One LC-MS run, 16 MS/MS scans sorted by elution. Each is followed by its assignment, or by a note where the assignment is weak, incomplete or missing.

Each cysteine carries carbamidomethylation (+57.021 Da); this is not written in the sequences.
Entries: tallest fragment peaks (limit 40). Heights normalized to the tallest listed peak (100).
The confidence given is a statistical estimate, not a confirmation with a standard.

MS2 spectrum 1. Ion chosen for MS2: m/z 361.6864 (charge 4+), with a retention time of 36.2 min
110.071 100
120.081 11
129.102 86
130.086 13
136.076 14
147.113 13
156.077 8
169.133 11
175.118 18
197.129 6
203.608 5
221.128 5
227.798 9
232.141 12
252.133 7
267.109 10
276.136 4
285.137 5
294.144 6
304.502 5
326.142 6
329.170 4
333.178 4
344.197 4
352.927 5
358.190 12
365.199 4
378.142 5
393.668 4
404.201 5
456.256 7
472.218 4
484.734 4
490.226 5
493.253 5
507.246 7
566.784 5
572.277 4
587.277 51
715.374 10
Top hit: M(+15.99)KQEPVKPEEGR
Confidence: 0.99
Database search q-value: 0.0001
Peak assignments:
  175.118 y1
  232.141 y2
  490.226 y4
  587.277 y5
  294.144 y5++
  715.374 y6
  358.190 y6++
  456.256 y8++
  304.502 y8+++
  276.136 b2
  404.201 b3
  472.218 y4-H2O
  285.137 y5-H2O++

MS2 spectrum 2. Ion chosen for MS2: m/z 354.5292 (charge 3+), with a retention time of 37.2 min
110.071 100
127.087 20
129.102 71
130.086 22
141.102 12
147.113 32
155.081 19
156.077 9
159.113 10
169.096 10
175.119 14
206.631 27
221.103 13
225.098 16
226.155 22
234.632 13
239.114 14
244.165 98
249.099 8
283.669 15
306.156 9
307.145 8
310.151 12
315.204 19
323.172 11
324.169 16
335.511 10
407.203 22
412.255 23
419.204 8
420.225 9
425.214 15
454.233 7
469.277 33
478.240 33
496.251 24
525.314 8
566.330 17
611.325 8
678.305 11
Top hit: SVHTAPGPAPK
Confidence: 0.99
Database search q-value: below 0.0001
Peak assignments:
  147.113 y1
  244.165 y2
  315.204 y3
  412.255 y4
  206.631 y4++
  469.277 y5
  566.330 y6
  283.669 y6++
  324.169 b3
  425.214 b4
  496.251 b5
  129.102 y1-H2O
  130.086 y1-NH3
  226.155 y2-H2O
  169.096 b2-H2O
  306.156 b3-H2O
  407.203 b4-H2O
  478.240 b5-H2O
  159.113 a2
  127.087 PG-CO internal
  155.081 PG internal
  221.103 HT-H2O internal
  239.114 HT internal
  310.151 HTA internal
  323.172 APGP internal
  420.225 PGPAP internal
  110.071 immonium H

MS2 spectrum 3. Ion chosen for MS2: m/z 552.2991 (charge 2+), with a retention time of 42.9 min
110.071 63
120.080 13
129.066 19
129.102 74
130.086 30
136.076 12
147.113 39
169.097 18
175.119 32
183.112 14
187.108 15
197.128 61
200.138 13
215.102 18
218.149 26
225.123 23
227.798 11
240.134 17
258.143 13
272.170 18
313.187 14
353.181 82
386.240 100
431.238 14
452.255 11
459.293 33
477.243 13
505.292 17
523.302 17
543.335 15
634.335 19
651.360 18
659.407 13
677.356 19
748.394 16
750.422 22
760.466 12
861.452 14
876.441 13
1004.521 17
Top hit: VDETSLPSKK
Confidence: 0.99
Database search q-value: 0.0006
Peak assignments:
  147.113 y1
  459.293 y4
  659.407 y6
  760.466 y7
  1004.521 y9
  215.102 b2
  129.102 y1-H2O
  130.086 y1-NH3
  187.108 a2

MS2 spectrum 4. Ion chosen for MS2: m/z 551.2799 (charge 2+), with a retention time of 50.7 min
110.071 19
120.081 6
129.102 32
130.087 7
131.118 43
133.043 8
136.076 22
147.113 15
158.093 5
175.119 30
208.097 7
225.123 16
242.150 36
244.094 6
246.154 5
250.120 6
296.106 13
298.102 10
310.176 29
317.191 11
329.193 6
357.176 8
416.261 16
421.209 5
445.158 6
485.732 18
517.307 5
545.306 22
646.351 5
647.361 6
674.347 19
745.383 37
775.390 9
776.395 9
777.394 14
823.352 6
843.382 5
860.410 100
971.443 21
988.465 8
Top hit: LQDAEEVAAR
Confidence: 0.99
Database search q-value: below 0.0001
Peak assignments:
  175.119 y1
  246.154 y2
  317.191 y3
  416.261 y4
  545.306 y5
  674.347 y6
  745.383 y7
  860.410 y8
  988.465 y9
  242.150 b2
  357.176 b3
  158.093 y1-NH3
  843.382 y8-NH3
  971.443 y9-NH3
  485.732 y9-H2O++
  225.123 b2-NH3
  244.094 QD internal
  445.158 DAEE internal

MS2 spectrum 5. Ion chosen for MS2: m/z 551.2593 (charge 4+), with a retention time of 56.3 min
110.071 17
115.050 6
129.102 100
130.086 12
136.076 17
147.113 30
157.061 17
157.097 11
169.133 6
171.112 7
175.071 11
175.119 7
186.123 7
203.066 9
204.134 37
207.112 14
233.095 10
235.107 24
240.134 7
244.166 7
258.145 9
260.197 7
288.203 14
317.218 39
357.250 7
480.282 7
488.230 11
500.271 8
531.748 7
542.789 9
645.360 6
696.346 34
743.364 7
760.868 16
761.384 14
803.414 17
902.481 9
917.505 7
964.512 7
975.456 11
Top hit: SDPYHATTGPLSPSKDCGSPK
Confidence: 0.90
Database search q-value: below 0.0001
Peak assignments:
  147.113 y1
  244.166 y2
  975.456 y9
  488.230 y9++
  531.748 y10++
  203.066 b2
  129.102 y1-H2O
  130.086 y1-NH3
  157.097 y3-H2O++
  175.071 a2
  110.071 immonium H
  136.076 immonium Y

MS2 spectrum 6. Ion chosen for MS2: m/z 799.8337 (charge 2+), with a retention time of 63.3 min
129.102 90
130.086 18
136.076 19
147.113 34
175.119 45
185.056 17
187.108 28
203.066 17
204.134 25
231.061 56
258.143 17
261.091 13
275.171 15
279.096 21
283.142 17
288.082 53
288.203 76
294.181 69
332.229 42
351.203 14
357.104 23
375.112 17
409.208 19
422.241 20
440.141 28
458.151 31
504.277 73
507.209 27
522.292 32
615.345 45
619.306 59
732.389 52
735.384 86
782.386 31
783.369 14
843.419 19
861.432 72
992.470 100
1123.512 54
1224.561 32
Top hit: DDGSTMMEIDGDKGK
Confidence: 0.99
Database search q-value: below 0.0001
Peak assignments:
  147.113 y1
  204.134 y2
  332.229 y3
  504.277 y5
  619.306 y6
  732.389 y7
  861.432 y8
  992.470 y9
  1123.512 y10
  1224.561 y11
  231.061 b2
  288.082 b3
  375.112 b4
  129.102 y1-H2O
  130.086 y1-NH3
  187.108 y2-NH3
  843.419 y8-H2O
  357.104 b4-H2O
  458.151 b5-H2O
  203.066 a2
  261.091 ME internal

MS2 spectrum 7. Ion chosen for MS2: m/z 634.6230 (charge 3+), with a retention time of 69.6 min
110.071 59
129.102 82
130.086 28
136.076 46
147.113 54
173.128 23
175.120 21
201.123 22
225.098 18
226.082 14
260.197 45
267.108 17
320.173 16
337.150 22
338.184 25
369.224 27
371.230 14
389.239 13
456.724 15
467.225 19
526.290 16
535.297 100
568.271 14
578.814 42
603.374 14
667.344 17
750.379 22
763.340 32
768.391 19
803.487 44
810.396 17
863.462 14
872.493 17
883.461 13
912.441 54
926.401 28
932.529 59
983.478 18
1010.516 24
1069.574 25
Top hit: ENGVTTADMAPLDHTSDK
Confidence: 0.60
Peak assignments:
  147.113 y1
  912.441 y8
  456.724 y8++
  983.478 y9
  129.102 y1-H2O
  130.086 y1-NH3
  226.082 b2-H2O
  110.071 immonium H
Probable co-eluting peptide: LSHETVTIELK (2+, m/z 635.36): b2 201.123, y2 260.197, b3 338.184, y3 389.239, b4 467.225, b5 568.271, y5 603.374, b6 667.344, b7 768.391, y7 803.487, y8 932.529, b9 1010.516

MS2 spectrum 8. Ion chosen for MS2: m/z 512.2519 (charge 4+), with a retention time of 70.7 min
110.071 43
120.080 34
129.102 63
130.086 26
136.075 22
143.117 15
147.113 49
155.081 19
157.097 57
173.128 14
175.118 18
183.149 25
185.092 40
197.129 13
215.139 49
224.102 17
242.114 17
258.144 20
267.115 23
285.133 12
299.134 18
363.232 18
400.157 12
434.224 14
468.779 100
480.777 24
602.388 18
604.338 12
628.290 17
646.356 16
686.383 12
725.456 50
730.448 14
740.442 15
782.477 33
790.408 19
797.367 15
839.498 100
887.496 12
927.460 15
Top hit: LEPLAVDEDHHADLTQSR
Confidence: 0.90
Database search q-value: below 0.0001
Peak assignments:
  175.118 y1
  604.338 y5
  790.408 y7
  927.460 y8
  797.367 y14++
  215.139 a2
  110.071 immonium H
Probable co-eluting peptide: SPGGPGPLTLK (2+, m/z 512.29): y1 147.113, b2 185.092, b3 242.114, b4 299.134, y7 725.456, y8 782.477, y9 839.498

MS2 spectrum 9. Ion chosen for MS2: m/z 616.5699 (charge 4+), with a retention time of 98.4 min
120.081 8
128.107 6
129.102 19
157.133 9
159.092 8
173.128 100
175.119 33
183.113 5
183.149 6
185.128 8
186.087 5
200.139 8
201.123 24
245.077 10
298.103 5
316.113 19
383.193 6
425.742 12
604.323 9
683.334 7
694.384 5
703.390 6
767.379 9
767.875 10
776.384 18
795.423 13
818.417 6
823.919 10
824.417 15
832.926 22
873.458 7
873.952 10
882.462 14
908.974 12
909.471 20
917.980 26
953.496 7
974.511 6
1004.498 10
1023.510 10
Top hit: TVEDAIAVLSVAEEADRHPERR
Confidence: 0.90
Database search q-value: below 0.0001
Peak assignments:
  175.119 y1
  425.742 y6++
  683.334 y11++
  776.384 y13++
  832.926 y14++
  882.462 y15++
  917.980 y16++
  201.123 b2
  767.379 y13-H2O++
  767.875 y13-NH3++
  823.919 y14-H2O++
  824.417 y14-NH3++
  873.458 y15-H2O++
  873.952 y15-NH3++
  908.974 y16-H2O++
  909.471 y16-NH3++
  183.113 b2-H2O
  173.128 a2
  157.133 AI-CO internal
  185.128 AI internal
  245.077 ED internal
  298.103 EDA-H2O internal
  316.113 EDA internal
Probable co-eluting peptide: QVWDVGMLQR (2+, m/z 616.31): y5 604.323, y6 703.390, y7 818.417, y8 1004.498

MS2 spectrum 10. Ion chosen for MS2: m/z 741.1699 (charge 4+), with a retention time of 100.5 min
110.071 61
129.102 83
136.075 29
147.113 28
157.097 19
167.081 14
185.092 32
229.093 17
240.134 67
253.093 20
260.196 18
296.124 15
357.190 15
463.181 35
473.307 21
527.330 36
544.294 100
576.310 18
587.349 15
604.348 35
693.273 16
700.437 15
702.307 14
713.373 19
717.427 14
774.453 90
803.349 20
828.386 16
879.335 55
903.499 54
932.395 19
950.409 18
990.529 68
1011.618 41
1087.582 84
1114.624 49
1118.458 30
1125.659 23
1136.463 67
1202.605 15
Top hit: HDLPLHPAVVKPHLGHVPDYLVPAALR
Confidence: 0.60
Peak assignments:
  527.330 y5
  1114.624 y10
  253.093 b2
  576.310 b5
  713.373 b6
  357.190 b6++
  604.348 b11++
  240.134 PAA internal
  110.071 immonium H
  136.075 immonium Y
Probable co-eluting peptide: EKPSYDTEADPSEGLMNVLK (3+, m/z 741.68): y1 147.113, y2 260.196, y4 473.307, y7 774.453, y8 903.499, b8 950.409, y9 990.529, y10 1087.582, y11 1202.605

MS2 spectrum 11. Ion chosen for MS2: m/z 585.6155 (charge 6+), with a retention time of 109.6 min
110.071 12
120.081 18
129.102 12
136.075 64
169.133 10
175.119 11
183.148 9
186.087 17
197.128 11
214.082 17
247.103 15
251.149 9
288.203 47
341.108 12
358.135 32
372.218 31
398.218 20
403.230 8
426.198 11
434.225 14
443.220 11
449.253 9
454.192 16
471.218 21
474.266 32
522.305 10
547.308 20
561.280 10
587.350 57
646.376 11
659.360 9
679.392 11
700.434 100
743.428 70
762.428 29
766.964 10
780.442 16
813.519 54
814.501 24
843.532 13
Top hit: EAAELKDPTDHYHAQPLEDNLFEWHFTVR
Confidence: 0.60
Peak assignments:
  175.119 y1
  522.305 y4
  659.360 y5
  561.280 y8++
  110.071 immonium H
  120.081 immonium F
  136.075 immonium Y
Probable co-eluting peptide: IHFPLATYAPVISAEK (3+, m/z 586.33): b2 251.149, b3 398.218, y4 434.225, y5 547.308, y6 646.376, b6 679.392, y7 743.428, b7 780.442

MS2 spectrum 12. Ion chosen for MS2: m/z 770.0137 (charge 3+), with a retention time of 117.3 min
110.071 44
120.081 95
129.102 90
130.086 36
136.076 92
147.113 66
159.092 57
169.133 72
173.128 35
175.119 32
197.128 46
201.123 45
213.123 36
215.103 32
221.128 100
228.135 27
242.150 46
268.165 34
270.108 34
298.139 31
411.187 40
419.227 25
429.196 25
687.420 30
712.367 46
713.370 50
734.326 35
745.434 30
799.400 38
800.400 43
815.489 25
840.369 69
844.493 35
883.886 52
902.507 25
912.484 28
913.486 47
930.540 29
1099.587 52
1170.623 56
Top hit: (+42.01)-AVDTLSPDWDFDRVDDGSQK
Confidence: 0.90
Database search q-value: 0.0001
Peak assignments:
  147.113 y1
  419.227 y4
  734.326 y12++
  840.369 y14++
  883.886 y15++
  213.123 b2
  429.196 b4
  129.102 y1-H2O
  130.086 y1-NH3
  411.187 b4-H2O
  120.081 immonium F
  159.092 immonium W
Probable co-eluting peptide: GDPVASVLSPYFGTK (2+, m/z 769.40): b3 270.108, y6 712.367, y7 799.400, y8 912.484

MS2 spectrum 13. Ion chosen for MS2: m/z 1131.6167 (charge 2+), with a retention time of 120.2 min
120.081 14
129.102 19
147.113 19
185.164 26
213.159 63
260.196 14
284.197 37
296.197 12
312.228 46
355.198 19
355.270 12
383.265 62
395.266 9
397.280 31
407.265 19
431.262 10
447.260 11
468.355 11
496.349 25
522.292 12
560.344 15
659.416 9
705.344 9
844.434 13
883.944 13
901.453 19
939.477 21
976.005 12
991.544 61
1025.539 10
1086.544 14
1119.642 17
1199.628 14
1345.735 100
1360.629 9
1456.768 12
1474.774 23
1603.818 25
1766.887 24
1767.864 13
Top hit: VLVALYEEPEKPTSALDFLK
Confidence: 0.99
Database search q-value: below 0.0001
Peak assignments:
  147.113 y1
  260.196 y2
  407.265 y3
  522.292 y4
  991.544 y9
  1119.642 y10
  1345.735 y12
  1474.774 y13
  1603.818 y14
  1766.887 y15
  883.944 y15++
  976.005 y17++
  1025.539 y18++
  213.159 b2
  312.228 b3
  383.265 b4
  496.349 b5
  659.416 b6
  129.102 y1-H2O
  1456.768 y13-H2O
  185.164 a2
  355.270 a4
  468.355 a5
  284.197 LVA internal
  355.198 PEK internal
  397.280 LVAL internal
  447.260 VALY internal
  120.081 immonium F

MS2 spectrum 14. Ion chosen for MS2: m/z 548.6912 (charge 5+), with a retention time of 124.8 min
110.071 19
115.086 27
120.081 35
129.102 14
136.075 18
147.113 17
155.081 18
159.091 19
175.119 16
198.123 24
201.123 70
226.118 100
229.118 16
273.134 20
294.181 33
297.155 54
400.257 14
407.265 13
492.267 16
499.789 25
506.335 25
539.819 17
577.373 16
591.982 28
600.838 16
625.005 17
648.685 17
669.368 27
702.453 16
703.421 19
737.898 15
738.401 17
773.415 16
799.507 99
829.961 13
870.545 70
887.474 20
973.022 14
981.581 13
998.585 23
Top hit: DLNWPGLAVDLAHHLQVSDDVIRR
Confidence: 0.90
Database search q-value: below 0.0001
Peak assignments:
  175.119 y1
  600.838 y10++
  669.368 y11++
  737.898 y12++
  492.267 y12+++
  829.961 y14++
  887.474 y15++
  591.982 y15+++
  625.005 y16+++
  648.685 y17+++
  229.118 b2
  201.123 a2
  110.071 immonium H
  159.091 immonium W
  738.401 y12++ M+1

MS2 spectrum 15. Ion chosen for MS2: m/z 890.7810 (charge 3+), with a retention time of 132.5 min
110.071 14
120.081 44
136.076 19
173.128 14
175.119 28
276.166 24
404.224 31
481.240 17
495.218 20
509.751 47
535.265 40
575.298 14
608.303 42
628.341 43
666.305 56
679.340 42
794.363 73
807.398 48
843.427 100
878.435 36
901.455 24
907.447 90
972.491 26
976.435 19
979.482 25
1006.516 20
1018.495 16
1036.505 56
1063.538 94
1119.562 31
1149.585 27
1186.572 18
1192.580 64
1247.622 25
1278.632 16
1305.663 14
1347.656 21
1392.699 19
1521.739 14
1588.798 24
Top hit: HEDLLAQATGIESLEGVLQMMQTR
Confidence: 0.99
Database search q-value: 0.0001
Peak assignments:
  175.119 y1
  276.166 y2
  404.224 y3
  535.265 y4
  666.305 y5
  794.363 y6
  907.447 y7
  1006.516 y8
  1063.538 y9
  1192.580 y10
  1305.663 y11
  1392.699 y12
  1521.739 y13
  495.218 b4
  608.303 b5
  679.340 b6
  807.398 b7
  878.435 b8
  979.482 b9
  1036.505 b10
  1149.585 b11
  575.298 b11++
  1278.632 b12
  481.240 b9-H2O++
  1018.495 b10-H2O
  509.751 b10-H2O++
  1347.656 b13-H2O
  110.071 immonium H

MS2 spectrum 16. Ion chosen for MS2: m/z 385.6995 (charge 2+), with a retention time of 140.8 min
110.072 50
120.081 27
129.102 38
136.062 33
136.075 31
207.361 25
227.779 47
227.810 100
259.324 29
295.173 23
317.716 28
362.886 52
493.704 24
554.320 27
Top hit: KHSGEGR
Confidence: 0.60
Peak assignments:
  110.072 immonium H

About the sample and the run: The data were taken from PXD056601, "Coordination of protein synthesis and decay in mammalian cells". This one is from Mus musculus. The digestion used trypsin. Spectra were recorded on Orbitrap Exploris 480 using HCD fragmentation.